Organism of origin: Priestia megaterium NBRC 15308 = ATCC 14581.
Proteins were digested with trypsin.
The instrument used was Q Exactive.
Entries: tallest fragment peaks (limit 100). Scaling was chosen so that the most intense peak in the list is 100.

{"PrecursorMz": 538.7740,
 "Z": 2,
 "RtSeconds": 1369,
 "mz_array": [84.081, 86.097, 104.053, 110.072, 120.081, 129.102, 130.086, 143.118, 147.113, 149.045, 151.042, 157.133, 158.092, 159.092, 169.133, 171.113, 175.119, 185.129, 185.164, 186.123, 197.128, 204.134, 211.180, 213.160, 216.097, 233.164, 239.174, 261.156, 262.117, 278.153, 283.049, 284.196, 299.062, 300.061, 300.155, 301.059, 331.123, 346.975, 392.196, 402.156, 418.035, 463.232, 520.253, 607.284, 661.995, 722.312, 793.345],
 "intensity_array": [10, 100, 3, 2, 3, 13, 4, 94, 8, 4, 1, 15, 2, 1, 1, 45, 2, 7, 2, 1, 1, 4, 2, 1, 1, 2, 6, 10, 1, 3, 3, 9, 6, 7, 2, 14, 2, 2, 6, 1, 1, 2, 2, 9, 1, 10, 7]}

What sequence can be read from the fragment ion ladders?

The precursor is at m/z 538.7740, its charge is 2+, and its neutral mass is 1075.533 Da.

y series, C-terminal residue first, counted from water plus a proton (19.018):
y1 147.113: +128.095 = K
y2 204.134: +57.021 = G
y3 261.156: +57.022 = G
y4 392.196: +131.040 = M
y5 463.232: +71.036 = A
y6 520.253: +57.021 = G
y7 607.284: +87.031 = S
y8 722.312: +115.028 = D
y9 793.345: +71.033 = A
From the last y ion up to MH+: 283.20 = an unread stretch

b fragments, read from the N-terminus, starting with one proton (1.007):
b2 171.113: +170.106 = a gap consistent with A + V, or G + L/I
b3 284.196: +113.083 = L/I

Result: {170.106}LADSGAMGGK, incomplete where a mass is shown. Leu and Ile weigh the same, so both are written L.

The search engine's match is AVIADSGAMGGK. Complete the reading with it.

AV weighs 170.106, for the gap of 170.106.
Its calculated mass is 1075.533 Da, and the precursor gives 1075.533.

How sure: 99%
Ions assigned: 84.081 is immonium K-NH3, 86.097 is immonium L/I, 104.053 is immonium M, 129.102 is y_1-H2O, 130.086 is y_1-NH3, 143.118 is a_2, 147.113 is y_1, 157.133 is internal IA-CO, 171.113 is b_2, 185.129 is internal IA, 185.164 is internal VI-CO, 186.123 is y_2-H2O, 204.134 is y_2, 213.160 is internal VI, 216.097 is internal SGA, 261.156 is y_3, 284.196 is b_3, 300.155 is internal IAD, 331.123 is internal ADSG, 392.196 is y_4, 463.232 is y_5, 520.253 is y_6, 607.284 is y_7, 722.312 is y_8, 793.345 is y_9